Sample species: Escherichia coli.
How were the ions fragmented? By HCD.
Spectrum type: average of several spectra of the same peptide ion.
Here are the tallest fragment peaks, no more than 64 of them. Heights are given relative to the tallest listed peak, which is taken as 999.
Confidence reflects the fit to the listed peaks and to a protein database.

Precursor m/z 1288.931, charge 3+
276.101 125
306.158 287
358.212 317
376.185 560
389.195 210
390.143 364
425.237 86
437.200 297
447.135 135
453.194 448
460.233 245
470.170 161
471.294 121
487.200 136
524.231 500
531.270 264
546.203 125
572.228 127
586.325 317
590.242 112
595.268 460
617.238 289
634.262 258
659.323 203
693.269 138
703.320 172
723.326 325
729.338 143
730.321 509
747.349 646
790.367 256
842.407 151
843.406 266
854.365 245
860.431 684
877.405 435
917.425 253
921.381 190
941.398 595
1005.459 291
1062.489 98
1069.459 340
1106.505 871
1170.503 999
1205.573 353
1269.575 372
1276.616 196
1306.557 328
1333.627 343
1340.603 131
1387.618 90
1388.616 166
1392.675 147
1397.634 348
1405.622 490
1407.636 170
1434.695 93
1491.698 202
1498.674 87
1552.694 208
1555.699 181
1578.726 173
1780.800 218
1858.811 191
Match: SGMNPFLLDSEDVFIDLLTDSGTGAVTQSMQAAM(+15.99)MR - likely, 75%; or SGMNPFLLDSEDVFIDLLTDSGTGAVTQSMQAAMM(+15.99)R - unlikely, 20%
From protein: Tryptophanase (tnaA, P0A853); Position in protein: 34-69
Annotated peaks, assuming the first: b3 at 276.101 | y2 at 306.158 | internal PFL at 358.212 | internal FID at 376.185 | y3-64 at 389.195 | b4 at 390.143 | internal DSED at 447.135 | y3 at 453.194 | y4-64 at 460.233 | b5-17 at 470.170 | internal PFLL at 471.294 | b5 at 487.200 | y4 at 524.231 | y5-64 at 531.270 | internal PFLLD at 586.325 | y5 at 595.268 | b6-17 at 617.238 | b6 at 634.262 | y6-64 at 659.323 | y6 at 723.326 | b7-18 at 729.338 | b7-17 at 730.321 | b7 at 747.349 | y7-64 at 790.367 | b8-17 at 843.406 | y7 at 854.365 | b8 at 860.431 | y8-64 at 877.405 | y8 at 941.398 | y9-64 at 1005.459 | b10 at 1062.489 | y9 at 1069.459 | y10-64 at 1106.505 | y10 at 1170.503 | y11-64 at 1205.573 | y11 at 1269.575 | y12-64 at 1276.616 | b12 at 1306.557 | y13-64 at 1333.627 | y12 at 1340.603 | b13-18 at 1387.618 | y13 at 1397.634 | b13 at 1405.622 | y14-64 at 1434.695 | y15-64 at 1491.698 | y14 at 1498.674 | b14 at 1552.694 | y15 at 1555.699 | y16-64 at 1578.726 | b16 at 1780.800 | y18 at 1858.811